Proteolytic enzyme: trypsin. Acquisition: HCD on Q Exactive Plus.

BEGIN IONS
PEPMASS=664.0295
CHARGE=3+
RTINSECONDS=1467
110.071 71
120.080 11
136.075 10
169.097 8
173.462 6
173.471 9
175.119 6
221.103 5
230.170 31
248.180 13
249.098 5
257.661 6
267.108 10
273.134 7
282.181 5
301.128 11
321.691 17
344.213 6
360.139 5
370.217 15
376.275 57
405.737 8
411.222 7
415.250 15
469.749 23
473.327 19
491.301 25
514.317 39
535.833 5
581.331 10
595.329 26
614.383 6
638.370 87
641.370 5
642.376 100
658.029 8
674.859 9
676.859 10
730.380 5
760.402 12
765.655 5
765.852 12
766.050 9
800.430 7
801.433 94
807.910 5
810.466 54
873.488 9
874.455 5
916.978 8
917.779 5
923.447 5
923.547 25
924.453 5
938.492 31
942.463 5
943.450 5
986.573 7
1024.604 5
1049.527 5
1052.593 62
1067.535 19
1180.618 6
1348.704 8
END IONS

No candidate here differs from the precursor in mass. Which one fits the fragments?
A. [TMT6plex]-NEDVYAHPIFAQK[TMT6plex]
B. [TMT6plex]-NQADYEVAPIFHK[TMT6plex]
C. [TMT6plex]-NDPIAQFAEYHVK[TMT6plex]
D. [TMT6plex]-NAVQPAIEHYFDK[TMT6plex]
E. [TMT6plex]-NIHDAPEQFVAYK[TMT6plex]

It is D, [TMT6plex]-NAVQPAIEHYFDK[TMT6plex]. Matched b and y ions: 3 for A, 4 for B, 3 for C, 20 for D and 3 for E.

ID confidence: 0.99
What each peak is: 110.071 [imm(H)] | 120.080 [imm(F)] | 136.075 [imm(Y)] | 169.097 [int(PA)] | 230.170 [whole tag] | 249.098 [int(EH-H2O)] | 267.108 [int(EH)] | 273.134 [int(HY-CO)] | 282.181 [int(PAI)] | 301.128 [int(HY)] | 344.213 [b1] | 376.275 [y1] | 411.222 [int(PAIE)] | 415.250 [b2] | 469.749 [y5++] | 491.301 [y2] | 514.317 [b3] | 595.329 [b9++] | 614.383 [a4] | 638.370 [y3] | 642.376 [b4] | 658.029 [p-H2O+++] | 674.859 [y9++] | 676.859 [b10++] | 730.380 [y10-NH3++] | 801.433 [y4] | 807.910 [b12++] | 810.466 [b6] | 923.547 [b7] | 938.492 [y5] | 1049.527 [y6-H2O] | 1052.593 [b8] | 1067.535 [y6] | 1180.618 [y7] | 1348.704 [y9]